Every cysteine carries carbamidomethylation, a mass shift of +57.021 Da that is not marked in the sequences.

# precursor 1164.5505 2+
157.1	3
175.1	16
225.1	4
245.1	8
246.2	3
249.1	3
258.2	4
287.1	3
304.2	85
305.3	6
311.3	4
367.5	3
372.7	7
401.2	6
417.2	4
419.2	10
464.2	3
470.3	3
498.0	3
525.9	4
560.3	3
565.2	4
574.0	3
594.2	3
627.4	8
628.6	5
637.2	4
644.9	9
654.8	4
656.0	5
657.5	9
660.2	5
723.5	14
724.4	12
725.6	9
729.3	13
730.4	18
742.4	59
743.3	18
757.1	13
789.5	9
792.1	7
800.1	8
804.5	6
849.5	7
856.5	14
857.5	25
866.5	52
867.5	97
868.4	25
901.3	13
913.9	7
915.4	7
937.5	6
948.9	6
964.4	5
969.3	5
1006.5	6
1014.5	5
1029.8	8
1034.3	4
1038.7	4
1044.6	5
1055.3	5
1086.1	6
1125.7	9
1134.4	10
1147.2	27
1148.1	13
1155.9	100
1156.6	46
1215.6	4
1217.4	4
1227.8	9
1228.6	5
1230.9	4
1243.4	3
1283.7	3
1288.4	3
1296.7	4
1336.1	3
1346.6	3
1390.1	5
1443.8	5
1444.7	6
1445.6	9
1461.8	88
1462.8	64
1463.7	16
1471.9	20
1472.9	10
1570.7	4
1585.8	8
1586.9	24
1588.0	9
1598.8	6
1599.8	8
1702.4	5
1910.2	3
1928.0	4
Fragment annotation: 175.1 is y1 +R, 304.2 is y2 +E, 419.2 is y3 +N[Deamidated], 730.4 is y6 +PTL, 867.5 is y7 +H, 1586.9 is y13, 627.4 is b5, 742.4 is b6 +D, 856.5 is b7 +N, 1346.6 is b11, 1461.8 is b12 +D, 1598.8 is b13 +H, 157.1 is y1-H2O, 287.1 is y2-NH3, 401.2 is y3-H2O, 849.5 is y7-H2O, 1928.0 is y16-NH3, 1443.8 is b12-H2O, 1444.7 is b12-NH3, 470.3 is a4, 1155.9 is precursor-H2O++, 743.3 is b6 iso1, 868.4 is y7 iso1, 1462.8 is b12 iso1, 1588.0 is y13 iso1, 1599.8 is b13 iso1
Rank 1: RINNEDNSQFKDHPTLN[Deamidated]ER, 95%
Mods: deamidation on N17; Elemental formula: C96H150N32O36; Theoretical neutral mass: 2327.0890 Da; Precursor error: -1.1 ppm; Explained intensity: 54%; From protein: Serine/threonine-protein kinase tousled-like 1 (TLK1, Q9UKI8); Residues: 437-455; Taxon: Homo sapiens; Neutral mass: 2327.086 Da

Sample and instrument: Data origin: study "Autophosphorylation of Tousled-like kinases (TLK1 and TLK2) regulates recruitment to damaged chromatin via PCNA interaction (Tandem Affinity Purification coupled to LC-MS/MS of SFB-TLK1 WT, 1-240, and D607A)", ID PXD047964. The biological material was derived from Homo sapiens. Proteolysis: trypsin. Which instrument? Orbitrap Fusion Lumos. Expect fragment mass errors of up to 0.5 m/z.